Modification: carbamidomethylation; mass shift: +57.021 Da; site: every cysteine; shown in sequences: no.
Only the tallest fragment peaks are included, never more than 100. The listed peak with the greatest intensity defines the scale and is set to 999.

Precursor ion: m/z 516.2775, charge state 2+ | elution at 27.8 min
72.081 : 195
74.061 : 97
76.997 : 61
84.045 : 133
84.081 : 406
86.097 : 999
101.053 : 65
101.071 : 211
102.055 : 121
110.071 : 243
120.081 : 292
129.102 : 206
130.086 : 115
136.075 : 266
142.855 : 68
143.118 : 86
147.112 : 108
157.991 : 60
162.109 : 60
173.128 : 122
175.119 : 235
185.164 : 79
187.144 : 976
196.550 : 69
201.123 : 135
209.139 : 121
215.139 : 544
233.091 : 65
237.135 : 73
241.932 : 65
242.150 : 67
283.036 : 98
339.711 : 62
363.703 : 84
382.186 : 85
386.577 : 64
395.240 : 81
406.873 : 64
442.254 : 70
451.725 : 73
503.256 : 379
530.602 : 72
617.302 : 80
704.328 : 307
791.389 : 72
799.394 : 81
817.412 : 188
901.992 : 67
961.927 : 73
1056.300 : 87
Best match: TLISNPSGSR (high)
Elemental formula: C42H74N14O16; Theoretical neutral mass: 1030.5407 Da; Mass error: -0.3 ppm; Bond coverage: 5 of 9; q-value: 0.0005; Protein's organism: Sparus aurata; Stretches of unproven order: T1-L2, P6-S9
Fragment ions:
  86.097 imm(L/I)
  187.144 a2
  215.139 b2
  503.256 y5
  704.328 y7
  175.119 y1
  817.412 y8
  201.123 internal IS
  173.128 internal IS-CO
  74.061 a1
  799.394 y8-H2O
  617.302 y6

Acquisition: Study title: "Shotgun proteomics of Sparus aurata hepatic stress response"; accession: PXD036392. The sample was prepared from Sparus aurata. Sample conditions: material: liver; trial: net handling; time: 45 days. The digestion used trypsin. Tandem mass spectra were obtained on Q Exactive.